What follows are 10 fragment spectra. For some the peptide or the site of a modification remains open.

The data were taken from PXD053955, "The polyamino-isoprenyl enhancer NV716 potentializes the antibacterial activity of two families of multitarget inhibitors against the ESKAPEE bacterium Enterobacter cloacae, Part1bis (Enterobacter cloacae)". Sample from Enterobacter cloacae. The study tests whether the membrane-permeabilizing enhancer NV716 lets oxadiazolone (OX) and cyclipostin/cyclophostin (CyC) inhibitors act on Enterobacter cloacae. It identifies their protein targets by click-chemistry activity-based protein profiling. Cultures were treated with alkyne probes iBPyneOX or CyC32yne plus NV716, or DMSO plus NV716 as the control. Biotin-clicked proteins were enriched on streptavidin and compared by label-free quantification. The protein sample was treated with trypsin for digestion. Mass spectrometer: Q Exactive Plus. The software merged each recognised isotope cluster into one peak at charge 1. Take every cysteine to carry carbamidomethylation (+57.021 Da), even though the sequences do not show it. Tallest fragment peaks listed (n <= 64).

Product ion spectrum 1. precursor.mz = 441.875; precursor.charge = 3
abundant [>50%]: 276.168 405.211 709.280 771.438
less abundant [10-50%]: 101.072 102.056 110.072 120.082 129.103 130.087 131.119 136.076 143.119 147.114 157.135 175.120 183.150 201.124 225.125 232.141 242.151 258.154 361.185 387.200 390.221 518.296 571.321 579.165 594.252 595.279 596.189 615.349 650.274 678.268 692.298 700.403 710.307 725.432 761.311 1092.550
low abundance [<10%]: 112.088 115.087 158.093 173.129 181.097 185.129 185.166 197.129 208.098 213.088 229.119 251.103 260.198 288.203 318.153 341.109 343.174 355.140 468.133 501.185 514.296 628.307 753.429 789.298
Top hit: LQNDVDPIETR and an aluminium ion in place of three protons (+23.958 Da), position not fixed by the fragments
Est. probability: 0.90
Peak assignments: 276.17 is y2 | 709.28 is b6 | 405.21 is y3 | 175.12 is y1 | 615.35 is y5 | 518.30 is y4 | 387.20 is y3-H2O | 225.13 is b2-NH3 | 594.25 is b5 | 242.15 is b2 | 102.06 is Imm-E | 258.15 is y2-H2O | 101.07 is Imm-Q | 158.09 is y1-NH3 | 789.30 is b7-NH3 | 468.13 is internal ND(al)VD | 112.09 is Imm-R-NH3

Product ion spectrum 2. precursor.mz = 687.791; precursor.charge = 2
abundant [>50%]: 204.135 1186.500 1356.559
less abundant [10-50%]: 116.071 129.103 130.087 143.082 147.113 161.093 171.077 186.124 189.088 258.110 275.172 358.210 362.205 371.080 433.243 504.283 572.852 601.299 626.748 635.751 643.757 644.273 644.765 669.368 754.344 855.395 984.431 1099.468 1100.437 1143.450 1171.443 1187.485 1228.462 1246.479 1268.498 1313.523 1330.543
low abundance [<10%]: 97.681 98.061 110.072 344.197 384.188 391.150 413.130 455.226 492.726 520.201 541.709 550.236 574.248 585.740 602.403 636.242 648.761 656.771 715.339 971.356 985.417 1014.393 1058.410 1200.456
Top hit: no reliable match

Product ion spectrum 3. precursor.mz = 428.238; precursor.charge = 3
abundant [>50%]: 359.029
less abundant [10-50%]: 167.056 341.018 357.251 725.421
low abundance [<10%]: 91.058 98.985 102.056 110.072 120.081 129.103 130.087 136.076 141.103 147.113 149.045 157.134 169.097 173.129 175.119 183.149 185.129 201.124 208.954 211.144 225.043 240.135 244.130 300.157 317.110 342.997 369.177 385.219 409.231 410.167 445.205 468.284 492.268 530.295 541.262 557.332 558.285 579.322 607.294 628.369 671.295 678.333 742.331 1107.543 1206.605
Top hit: KN(deam)SNLPAAEPLK
Est. probability: 0.95
Monoisotopic mass: 1281.6929 Da | Cleavages seen: 7 of 11 | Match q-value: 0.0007
Peak assignments: 725.42 is y7 | 357.25 is y3 | 445.21 is b4 | 628.37 is y6 | 558.29 is b5 | 147.11 is y1 | 129.10 is y1-H2O | 369.18 is internal PAAE | 557.33 is y5 | 541.26 is b5-NH3 | 317.11 is internal N(deam)SN | 130.09 is y1-NH3 | 240.14 is internal PAA | 468.28 is y4-H2O | 530.30 is a5 | 102.06 is Imm-E | 244.13 is b2

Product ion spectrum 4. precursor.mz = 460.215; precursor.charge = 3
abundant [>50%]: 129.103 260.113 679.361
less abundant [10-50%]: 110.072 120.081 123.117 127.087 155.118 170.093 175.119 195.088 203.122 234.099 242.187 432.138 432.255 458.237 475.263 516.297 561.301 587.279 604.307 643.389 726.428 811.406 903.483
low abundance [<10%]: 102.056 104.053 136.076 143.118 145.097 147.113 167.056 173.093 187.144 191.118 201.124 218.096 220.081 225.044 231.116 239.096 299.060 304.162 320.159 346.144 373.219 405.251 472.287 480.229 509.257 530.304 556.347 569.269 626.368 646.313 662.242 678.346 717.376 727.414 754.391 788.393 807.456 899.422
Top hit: VMDSNDLEK(carb)ER
Est. probability: 0.90
Monoisotopic mass: 1377.6194 Da | Cleavages seen: 7 of 10 | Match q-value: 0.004
Peak assignments: 175.12 is y1 | 604.31 is y4 | 587.28 is y4-NH3 | 475.26 is y3 | 203.12 is a2 | 458.24 is y3-NH3 | 102.06 is Imm-E | 662.24 is b6 | 104.05 is Imm-M | 304.16 is y2 | 231.12 is b2 | 346.14 is b3

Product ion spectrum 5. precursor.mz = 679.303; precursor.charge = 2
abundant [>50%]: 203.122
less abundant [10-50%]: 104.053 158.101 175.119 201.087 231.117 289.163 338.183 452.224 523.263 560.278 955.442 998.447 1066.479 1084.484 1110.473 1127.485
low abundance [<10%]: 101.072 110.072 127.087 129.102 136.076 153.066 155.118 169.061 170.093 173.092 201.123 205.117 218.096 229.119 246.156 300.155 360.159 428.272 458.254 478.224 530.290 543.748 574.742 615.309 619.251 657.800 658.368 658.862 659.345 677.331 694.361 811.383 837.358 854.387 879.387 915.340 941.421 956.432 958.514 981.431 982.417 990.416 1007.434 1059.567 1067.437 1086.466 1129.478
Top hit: MVEGSCK(carb)AYNR
Est. probability: 0.90
Monoisotopic mass: 1356.5915 Da | Cleavages seen: 9 of 10 | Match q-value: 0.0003
Peak assignments: 203.12 is a2 | 998.45 is y8 | 231.12 is b2 | 1127.49 is y9 | 523.26 is y4 | 1110.47 is y9-NH3 | 452.22 is y3 | 175.12 is y1 | 104.05 is Imm-M | 289.16 is y2 | 981.43 is y8-NH3 | 941.42 is y7 | 854.39 is y6 | 229.12 is internal VE | 837.36 is y6-NH3 | 136.08 is Imm-Y | 201.12 is internal VE-CO | 360.16 is b3 | 694.36 is y5 | 677.33 is y5-NH3

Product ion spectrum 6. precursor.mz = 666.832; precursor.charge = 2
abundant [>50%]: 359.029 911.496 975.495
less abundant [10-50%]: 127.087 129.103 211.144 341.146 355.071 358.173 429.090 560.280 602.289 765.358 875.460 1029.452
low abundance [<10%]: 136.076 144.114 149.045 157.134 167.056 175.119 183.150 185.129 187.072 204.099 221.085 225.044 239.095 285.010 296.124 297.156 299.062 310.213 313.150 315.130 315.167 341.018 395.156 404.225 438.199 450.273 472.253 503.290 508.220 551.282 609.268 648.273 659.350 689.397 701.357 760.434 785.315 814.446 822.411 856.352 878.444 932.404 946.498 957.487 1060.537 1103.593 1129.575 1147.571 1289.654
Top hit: ADK(carb)PLVGTGM(ox)ER
Est. probability: 0.80
Runners-up: (carb)-ADKPLVGTGM(ox)ER (0.10)
The site of the modification is ambiguous.
Peak assignments (top candidate): 975.50 is y9 | 911.50 is y9-CH4SO | 765.36 is y7 | 358.17 is b3 | 602.29 is y6-CH4SO | 341.15 is b3-NH3 | 701.36 is y7-CH4SO | 878.44 is y8 | 175.12 is y1 | 609.27 is y5 | 814.45 is y8-CH4SO | 1129.58 is y10-NH3 | 508.22 is y4 | 187.07 is b2 | 310.21 is internal PLV | 315.17 is internal VGTG | 438.20 is b4-NH3 | 957.49 is y9-H2O | 551.28 is b5-NH3 | 404.23 is b8-H2O^2 | 648.27 is y6-H2O

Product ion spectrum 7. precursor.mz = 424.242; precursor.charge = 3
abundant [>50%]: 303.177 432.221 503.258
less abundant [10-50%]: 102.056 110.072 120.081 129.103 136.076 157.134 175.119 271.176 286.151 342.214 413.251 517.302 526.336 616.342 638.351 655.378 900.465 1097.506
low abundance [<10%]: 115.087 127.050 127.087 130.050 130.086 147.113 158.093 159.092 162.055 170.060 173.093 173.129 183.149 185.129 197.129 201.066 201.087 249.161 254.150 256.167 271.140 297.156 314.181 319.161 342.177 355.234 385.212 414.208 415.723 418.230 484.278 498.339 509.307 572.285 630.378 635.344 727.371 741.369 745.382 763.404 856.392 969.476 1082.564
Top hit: VK(carb)AALELAEQR
Est. probability: 0.55
Runners-up: (carb)-VKAALELAEQR (0.35)
The site of the modification is ambiguous.
From protein: Small ribosomal subunit protein uS4 (rpsD, A0A0M3F0X6) | Residues: 155-165
Peak assignments (top candidate): 503.26 is y4 | 432.22 is y3 | 303.18 is y2 | 616.34 is y5 | 102.06 is Imm-E | 175.12 is y1 | 413.25 is b4 | 271.18 is b2 | 342.21 is b3 | 286.15 is y2-NH3 | 526.34 is b5 | 157.13 is internal AL-CO | 655.38 is b6 | 638.35 is b6-NH3 | 185.13 is internal AL | 509.31 is b5-NH3 | 414.21 is y3-H2O | 727.37 is y6-H2O | 127.09 is b2-H2O^2 | 745.38 is y6 | 158.09 is y1-NH3 | 314.18 is internal K(carb)AA | 173.09 is internal AE-CO | 385.21 is internal AALE | 201.09 is internal AE | 254.15 is b2-NH3 | 256.17 is internal AAL | 498.34 is a5

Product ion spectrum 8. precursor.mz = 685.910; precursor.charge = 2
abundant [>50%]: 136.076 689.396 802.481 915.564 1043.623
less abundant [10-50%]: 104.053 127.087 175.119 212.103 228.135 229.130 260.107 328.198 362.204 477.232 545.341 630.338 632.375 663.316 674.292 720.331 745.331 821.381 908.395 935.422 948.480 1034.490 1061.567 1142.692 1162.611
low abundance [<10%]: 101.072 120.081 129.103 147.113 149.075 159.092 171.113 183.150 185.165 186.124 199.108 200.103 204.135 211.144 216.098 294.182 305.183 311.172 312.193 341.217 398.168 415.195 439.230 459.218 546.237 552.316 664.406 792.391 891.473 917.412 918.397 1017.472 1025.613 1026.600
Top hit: GK(carb)VQLLGSGSILR
Est. probability: 0.75
Runners-up: (carb)-GKVQLLGSGSILR (0.15)
The site of the modification is ambiguous.
Peak assignments (top candidate): 689.40 is y7 | 802.48 is y8 | 1043.62 is y10 | 915.56 is y9 | 229.13 is b2 | 1142.69 is y11 | 328.20 is b3 | 228.14 is internal VQ | 632.38 is y6 | 175.12 is y1 | 545.34 is y5 | 212.10 is b2-NH3 | 311.17 is b3-NH3 | 341.22 is internal VQL | 1026.60 is y10-NH3 | 552.32 is b5-NH3 | 101.07 is Imm-Q | 1025.61 is y10-H2O | 439.23 is b4-NH3 | 171.11 is internal LG

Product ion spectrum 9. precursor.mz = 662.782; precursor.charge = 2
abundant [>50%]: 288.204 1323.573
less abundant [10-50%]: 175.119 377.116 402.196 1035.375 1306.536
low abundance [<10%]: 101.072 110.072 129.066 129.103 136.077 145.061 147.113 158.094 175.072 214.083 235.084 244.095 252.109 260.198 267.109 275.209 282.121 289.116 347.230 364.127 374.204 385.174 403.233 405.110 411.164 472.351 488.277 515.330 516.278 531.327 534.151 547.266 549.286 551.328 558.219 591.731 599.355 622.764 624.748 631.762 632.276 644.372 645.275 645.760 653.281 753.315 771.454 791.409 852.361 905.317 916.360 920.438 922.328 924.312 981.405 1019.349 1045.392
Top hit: NHEEEMKDLR, carrying an aluminium ion in place of three protons (+23.958 Da) at an undetermined site
Est. probability: 0.90
From protein: Keratin, type I cytoskeletal 10 (KRT10, P13645) | Residues: 286-295
Peak assignments: 288.20 is y2 | 175.12 is y1 | 377.12 is a3 | 110.07 is Imm-H | 405.11 is b3 | 252.11 is b2 | 403.23 is y3 | 534.15 is b4 | 235.08 is b2-NH3 | 791.41 is y6 | 1019.35 is b8-H2O | 531.33 is y4 | 158.09 is y1-NH3 | 922.33 is b7

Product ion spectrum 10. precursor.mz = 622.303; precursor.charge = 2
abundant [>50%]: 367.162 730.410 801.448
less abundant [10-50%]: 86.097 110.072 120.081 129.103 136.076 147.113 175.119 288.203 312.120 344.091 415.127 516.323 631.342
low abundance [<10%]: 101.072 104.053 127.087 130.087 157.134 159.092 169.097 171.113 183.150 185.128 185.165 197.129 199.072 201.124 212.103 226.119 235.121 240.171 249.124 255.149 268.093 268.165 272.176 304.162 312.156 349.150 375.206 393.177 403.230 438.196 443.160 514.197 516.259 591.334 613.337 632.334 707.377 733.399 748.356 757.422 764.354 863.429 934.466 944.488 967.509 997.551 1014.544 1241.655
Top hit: VD(-h2o)DMAVDLVER
Est. probability: 0.45
Runners-up: VDD(-h2o)MAVDLVER (0.45)
The site of the modification is ambiguous.
Peak assignments (top candidate): 801.45 is y7 | 730.41 is y6 | 86.10 is Imm-L/I | 631.34 is y5 | 415.13 is internal D(-h2o)DMA | 175.12 is y1 | 312.12 is b3 | 344.09 is internal D(-h2o)DM | 169.10 is a2 | 514.20 is b5 | 443.16 is b4 | 403.23 is y3 | 304.16 is y2 | 613.34 is y5-H2O | 171.11 is internal AV | 104.05 is Imm-M